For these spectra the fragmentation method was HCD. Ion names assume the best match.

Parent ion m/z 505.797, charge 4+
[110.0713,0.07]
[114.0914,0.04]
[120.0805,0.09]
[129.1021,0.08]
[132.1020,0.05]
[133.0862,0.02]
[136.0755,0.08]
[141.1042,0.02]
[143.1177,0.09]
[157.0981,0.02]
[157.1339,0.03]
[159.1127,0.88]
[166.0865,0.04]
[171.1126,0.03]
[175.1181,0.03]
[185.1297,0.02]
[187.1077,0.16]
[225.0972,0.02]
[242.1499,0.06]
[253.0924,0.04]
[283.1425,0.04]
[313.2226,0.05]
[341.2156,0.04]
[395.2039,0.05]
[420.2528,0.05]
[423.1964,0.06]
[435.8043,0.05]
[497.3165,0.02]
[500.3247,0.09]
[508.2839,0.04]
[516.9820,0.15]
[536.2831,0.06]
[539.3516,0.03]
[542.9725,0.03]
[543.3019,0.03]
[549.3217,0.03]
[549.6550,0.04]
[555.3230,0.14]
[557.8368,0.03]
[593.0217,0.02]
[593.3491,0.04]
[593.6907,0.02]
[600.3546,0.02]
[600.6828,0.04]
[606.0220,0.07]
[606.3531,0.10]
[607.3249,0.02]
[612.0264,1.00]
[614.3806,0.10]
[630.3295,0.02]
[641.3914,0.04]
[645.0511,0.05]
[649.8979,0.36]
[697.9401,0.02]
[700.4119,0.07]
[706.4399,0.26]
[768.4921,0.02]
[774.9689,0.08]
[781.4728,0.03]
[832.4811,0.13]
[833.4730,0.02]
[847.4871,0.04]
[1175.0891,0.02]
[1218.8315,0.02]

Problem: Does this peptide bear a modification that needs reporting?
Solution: No modification to report.

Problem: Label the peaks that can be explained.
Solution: y1 at 175.1181, y7^2 at 435.8043, y8^2 at 500.3247, y9^2 at 557.8368, y10^2 at 614.3806, y11^2 at 649.8979, y12^2 at 706.4399, y13^2 at 774.9689, y13^3 at 516.9820, y14^2 at 832.4811, y14^3 at 555.3230, y15^3 at 593.0217, y16^3 at 612.0264, y17^3 at 645.0511, b2 at 187.1077, y9-NH3^2 at 549.3217, a2 at 159.1127, internal VG-CO at 129.1021, internal GI-CO at 143.1177, internal VG at 157.0981, internal LA-CO at 157.1339, internal GI at 171.1126, internal LA at 185.1297, internal DH-CO at 225.0972, internal DH at 253.0924, internal GIDH at 423.1964, immonium H at 110.0713

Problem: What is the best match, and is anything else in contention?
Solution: {"SVGIDHLALDEIKKRGIR": "99%"}

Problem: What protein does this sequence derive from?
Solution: Glyoxylate reductase/hydroxypyruvate reductase (GRHPR, Q9UBQ7), residues 82 to 99.

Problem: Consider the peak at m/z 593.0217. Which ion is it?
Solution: The peak at m/z 593.0217 comes from y15^3, that is, the last 15 residues (IDHLALDEIKKRGIR), charge 3+.